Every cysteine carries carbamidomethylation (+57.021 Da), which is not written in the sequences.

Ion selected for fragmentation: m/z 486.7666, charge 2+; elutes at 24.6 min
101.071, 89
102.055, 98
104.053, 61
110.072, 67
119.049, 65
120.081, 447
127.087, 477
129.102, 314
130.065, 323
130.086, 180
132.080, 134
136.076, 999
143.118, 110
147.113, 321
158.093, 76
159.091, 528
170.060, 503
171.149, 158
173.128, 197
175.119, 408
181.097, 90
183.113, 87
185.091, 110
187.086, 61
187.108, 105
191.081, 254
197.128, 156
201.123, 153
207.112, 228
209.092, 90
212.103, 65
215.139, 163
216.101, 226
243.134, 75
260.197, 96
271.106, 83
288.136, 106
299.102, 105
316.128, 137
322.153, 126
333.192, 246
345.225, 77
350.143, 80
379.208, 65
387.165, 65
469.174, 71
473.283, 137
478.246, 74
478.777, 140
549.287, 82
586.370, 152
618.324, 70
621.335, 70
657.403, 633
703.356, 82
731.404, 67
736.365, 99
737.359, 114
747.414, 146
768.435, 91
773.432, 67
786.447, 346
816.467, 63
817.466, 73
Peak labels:
175.119  y1 +R
345.225  y3 +AV
473.283  y4 +Q
586.370  y5 +I
657.403  y6 +A
786.447  y7 +E
316.128  b2 +WE
387.165  b3 +A
158.093  y1-NH3
768.435  y7-H2O
288.136  a2
101.071  immonium Q
102.055  immonium E
159.091  immonium W
Best hit: WEAIQAVR
Est. probability: 0.99
Mods: none
Error: -0.2 ppm
Explained intensity: 26%
Measured neutral mass: 971.519 Da

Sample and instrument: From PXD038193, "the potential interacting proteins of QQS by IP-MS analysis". Species of origin: Arabidopsis thaliana. Experimental condition: material: anthers; time: flower stage 12-15; genotype: wild type; extract: anti-FLAG immunoprecipitation. Protease used: trypsin. The spectra come from LTQ, and fragmentation was by HCD.